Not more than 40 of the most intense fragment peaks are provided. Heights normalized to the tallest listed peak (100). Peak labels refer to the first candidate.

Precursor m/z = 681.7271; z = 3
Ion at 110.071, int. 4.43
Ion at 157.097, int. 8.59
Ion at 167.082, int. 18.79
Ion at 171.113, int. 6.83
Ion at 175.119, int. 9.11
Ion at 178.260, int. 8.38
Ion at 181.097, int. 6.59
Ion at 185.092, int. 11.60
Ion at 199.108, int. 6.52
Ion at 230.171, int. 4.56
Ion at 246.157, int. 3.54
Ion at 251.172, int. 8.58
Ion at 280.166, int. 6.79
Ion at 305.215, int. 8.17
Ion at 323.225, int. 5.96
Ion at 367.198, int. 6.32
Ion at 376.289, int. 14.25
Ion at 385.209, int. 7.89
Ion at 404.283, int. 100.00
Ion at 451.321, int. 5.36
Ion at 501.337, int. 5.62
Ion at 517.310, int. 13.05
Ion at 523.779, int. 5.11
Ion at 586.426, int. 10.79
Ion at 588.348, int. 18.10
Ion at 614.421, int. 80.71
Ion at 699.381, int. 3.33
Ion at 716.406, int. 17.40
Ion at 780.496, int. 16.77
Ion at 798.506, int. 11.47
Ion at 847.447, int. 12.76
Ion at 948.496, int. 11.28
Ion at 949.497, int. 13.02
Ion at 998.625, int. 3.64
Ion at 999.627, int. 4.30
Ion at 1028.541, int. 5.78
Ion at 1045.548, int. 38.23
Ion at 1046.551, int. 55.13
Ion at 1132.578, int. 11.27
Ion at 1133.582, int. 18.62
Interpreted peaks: y1 +R (175.12), y2 +A (246.16), y5 +GTI (517.31), y6 +A (588.35), y7 +Q (716.41), y8 +M (847.45), y9 +T (948.50), y10 +P (1045.55), y11 +S (1132.58), b1 +(+304.21)-V (404.28), b2 +P (501.34), b3 +L (614.42), b5 +PS (798.51), b7 +LS (998.63), y7-NH3 (699.38), b5-H2O (780.50), a1 (376.29), a3 (586.43), int(PS-CO) (157.10), int(PS-H2O) (167.08), int(PT-CO) (171.11), int(PT-H2O) (181.10), int(PS) (185.09), int(PT) (199.11), int(PSLS) (385.21), whole tag (305.22), y9 iso1 (949.50), b7 iso1 (999.63)
Leading candidate: (+304.21)-VPLPSLSPTMQAGTIAR (prob. 0.99)
Modifications: a TMTpro tag on the N-terminus; Mass error: +3.7 ppm; Explained intensity: 78%; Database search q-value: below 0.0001; Residues the ladder does not order: P4-S5, G13-I15

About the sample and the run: Organism of origin: Mus musculus. The sample: material: heart. Protein digestion was performed with trypsin. These are HCD spectra acquired on Orbitrap Fusion Lumos.